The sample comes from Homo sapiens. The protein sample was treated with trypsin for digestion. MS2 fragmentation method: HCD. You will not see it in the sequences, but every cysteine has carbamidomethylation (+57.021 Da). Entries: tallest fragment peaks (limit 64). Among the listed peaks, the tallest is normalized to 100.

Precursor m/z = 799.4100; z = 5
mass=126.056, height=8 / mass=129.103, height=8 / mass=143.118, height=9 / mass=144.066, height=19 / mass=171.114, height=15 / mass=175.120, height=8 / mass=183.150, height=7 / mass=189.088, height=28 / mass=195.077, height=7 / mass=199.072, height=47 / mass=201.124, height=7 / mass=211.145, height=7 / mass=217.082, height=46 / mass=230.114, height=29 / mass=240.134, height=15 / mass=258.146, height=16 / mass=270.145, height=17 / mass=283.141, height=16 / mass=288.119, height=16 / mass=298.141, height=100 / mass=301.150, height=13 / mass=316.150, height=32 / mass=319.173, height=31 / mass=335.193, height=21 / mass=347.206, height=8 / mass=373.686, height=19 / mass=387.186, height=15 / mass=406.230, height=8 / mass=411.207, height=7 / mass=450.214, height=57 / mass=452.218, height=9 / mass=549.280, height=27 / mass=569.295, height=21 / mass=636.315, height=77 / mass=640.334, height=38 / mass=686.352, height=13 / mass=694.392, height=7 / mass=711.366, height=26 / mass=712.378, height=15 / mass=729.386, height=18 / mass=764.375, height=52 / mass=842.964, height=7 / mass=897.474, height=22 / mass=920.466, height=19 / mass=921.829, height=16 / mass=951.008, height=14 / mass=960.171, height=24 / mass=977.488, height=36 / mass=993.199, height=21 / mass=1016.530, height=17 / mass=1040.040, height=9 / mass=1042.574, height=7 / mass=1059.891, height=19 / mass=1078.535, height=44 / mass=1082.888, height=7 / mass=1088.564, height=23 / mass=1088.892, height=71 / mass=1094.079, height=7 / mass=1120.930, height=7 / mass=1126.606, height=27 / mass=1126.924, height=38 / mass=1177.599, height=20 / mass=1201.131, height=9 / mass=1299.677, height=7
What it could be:
  DTVATQLSEAVDATRGAVQ(deam)SGVDKTKSVVTGGVQSVMGSR (moderate, 70%)
  DTVATQLSEAVDATRGAVQSGVDKTKSVVTGGVQSVMGSR via the M+1 peak (very weak, 10%)
  DTVATQ(deam)LSEAVDATRGAVQSGVDKTKSVVTGGVQSVMGSR (very weak, 10%)
From protein: Perilipin-3 (PLIN3, O60664)
Residues: 141-180
Protein's organism: Homo sapiens
Measured neutral mass: 3992.014 Da
Ion assignments (first sequence):
  298.141 b3-18
  636.315 y6
  1088.892 y33(3+)
  450.214 y4
  764.375 y7
  199.072 b2-18
  217.082 b2
  1078.535 y11
  977.488 y10
  316.150 b3
  319.173 y3
  230.114 int(TQ)
  189.088 a2
  549.280 y5
  711.366 b7-18
  960.171 y29(3+)
  993.199 y30(3+)
  1177.599 y12
  373.686 y7-18(2+)
  920.466 y9
  1059.891 y32(3+)
  729.386 b7
  288.119 int(SEA)
  258.146 int(VTG)
  283.141 int(ATQ-18)
  921.829 y28(3+)
  387.186 b4
  171.114 int(VA)
  240.134 int(VTG-18)
  301.150 int(ATQ)
  452.218 y9-17(2+)
  1040.040 y21(2+)
  143.118 int(VA-28)
  175.120 y1
  201.124 int(TV)